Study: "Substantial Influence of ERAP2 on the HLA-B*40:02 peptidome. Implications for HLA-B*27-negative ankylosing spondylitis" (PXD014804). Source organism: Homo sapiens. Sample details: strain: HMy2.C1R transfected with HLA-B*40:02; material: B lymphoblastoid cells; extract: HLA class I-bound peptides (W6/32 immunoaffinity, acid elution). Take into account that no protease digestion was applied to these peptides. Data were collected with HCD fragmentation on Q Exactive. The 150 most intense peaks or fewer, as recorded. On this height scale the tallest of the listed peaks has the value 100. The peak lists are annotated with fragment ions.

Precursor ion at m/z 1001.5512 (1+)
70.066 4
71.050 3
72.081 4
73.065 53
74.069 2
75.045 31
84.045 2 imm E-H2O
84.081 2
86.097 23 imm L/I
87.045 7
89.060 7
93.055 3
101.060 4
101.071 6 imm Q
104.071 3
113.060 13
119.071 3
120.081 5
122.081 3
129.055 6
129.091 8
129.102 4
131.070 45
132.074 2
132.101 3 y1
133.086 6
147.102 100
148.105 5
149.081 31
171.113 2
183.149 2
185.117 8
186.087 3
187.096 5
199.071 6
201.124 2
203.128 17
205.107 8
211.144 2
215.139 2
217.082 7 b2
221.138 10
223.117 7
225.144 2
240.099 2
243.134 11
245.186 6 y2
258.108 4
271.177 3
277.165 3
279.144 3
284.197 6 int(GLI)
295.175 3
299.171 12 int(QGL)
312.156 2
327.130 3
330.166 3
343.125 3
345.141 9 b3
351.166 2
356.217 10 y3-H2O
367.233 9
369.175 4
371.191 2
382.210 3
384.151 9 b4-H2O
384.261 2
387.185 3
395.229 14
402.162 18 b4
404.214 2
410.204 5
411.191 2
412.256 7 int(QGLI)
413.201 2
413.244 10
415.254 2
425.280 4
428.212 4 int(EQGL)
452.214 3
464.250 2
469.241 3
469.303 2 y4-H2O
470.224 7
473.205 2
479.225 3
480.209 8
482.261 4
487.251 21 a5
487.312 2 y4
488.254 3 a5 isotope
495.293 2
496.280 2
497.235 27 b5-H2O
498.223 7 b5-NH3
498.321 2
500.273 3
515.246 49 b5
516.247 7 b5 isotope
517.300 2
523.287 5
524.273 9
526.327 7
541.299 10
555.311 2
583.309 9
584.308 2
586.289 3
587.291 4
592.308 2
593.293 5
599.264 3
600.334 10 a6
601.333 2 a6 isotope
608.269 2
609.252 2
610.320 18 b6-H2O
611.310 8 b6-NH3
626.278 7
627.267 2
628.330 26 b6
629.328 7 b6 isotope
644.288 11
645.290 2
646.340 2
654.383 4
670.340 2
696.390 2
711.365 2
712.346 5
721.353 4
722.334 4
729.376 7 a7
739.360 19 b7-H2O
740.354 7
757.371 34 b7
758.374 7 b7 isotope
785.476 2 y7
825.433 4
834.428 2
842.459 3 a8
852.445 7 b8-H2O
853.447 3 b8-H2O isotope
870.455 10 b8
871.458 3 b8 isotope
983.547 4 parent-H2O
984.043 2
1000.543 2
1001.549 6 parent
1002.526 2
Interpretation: SEQGLIEIL [99%]
Error: -0.2 ppm | Matched intensity: 37% | From protein: Programmed cell death protein 5 (PDCD5, O14737) | Residues: 88-96 | Protein's organism: Homo sapiens | Order not fixed by the main ion series: S1-E2